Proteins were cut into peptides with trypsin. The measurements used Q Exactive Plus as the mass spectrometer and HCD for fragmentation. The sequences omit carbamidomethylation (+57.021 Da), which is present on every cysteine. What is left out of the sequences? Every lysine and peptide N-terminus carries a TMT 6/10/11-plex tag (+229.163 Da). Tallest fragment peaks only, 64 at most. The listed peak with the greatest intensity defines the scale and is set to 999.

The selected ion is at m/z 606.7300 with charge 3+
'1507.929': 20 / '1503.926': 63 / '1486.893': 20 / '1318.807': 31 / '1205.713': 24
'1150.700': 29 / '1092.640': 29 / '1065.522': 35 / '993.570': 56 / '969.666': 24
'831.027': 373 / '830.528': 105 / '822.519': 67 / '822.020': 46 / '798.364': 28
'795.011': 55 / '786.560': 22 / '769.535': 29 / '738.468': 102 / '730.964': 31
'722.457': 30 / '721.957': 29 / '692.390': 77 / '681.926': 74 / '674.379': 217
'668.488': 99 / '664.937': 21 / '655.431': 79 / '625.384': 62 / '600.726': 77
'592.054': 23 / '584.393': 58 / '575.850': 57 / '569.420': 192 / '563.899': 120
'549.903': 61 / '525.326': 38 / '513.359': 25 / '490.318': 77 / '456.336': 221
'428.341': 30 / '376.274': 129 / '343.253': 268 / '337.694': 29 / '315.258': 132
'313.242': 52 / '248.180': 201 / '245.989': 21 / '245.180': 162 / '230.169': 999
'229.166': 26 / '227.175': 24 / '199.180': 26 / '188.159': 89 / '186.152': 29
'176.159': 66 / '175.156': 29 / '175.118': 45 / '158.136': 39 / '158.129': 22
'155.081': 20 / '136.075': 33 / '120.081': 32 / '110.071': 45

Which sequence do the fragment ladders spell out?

A precursor at m/z 606.7300 with charge 3+ means a neutral mass of 1817.168 Da.

The y series goes from the C-terminus, and its starting value is water plus a proton (19.018):
y1 376.274: +357.256 = K(+229.16)
y2 490.318: +114.044 = N
y? 692.390: +202.072 = possibly A + M, or D + S (order not shown)
y? 1150.700: +458.310 = possibly K(+229.16) + T (order not shown)
MH+ exceeds the last y ion by 667.48, corresponding to an unresolved gap

b series, read from the N-terminus, starting from a proton (1.007):
b1 343.253: +342.246 = L/I with the terminal +229.16
b2 456.336: +113.083 = L/I
b3 569.420: +113.084 = L/I
b4 668.488: +99.068 = V
b5 769.535: +101.047 = T

b 769.535 plus y 692.390 differs from the neutral mass plus two protons by 357.26 = K(+229.16)

Partial sequence: LLLVTK[202.072]NK. L is written for L/I.

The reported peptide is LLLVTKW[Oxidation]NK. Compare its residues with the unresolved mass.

W[Oxidation] weighs 202.074, for the gap of 202.072.
The whole peptide comes to 1817.175 Da, against 1817.168 measured.

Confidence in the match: fairly confident
Annotation:
ion	m/z
whole tag	230.169
b1	343.253
b2	456.336
y3-H2O	674.379
b3	569.420
a1	315.258
y1	376.274
b6++	563.899
y8++	738.468
b4	668.488
prec-H2O+++	600.726
y2	490.318
y3	692.390
y7++	681.926
y6++	625.384
y5++	575.850
y4++	525.326
a2	428.341
b8++ iso1	722.457
b5	769.535
b8++	721.957
y5	1150.700
b7++	664.937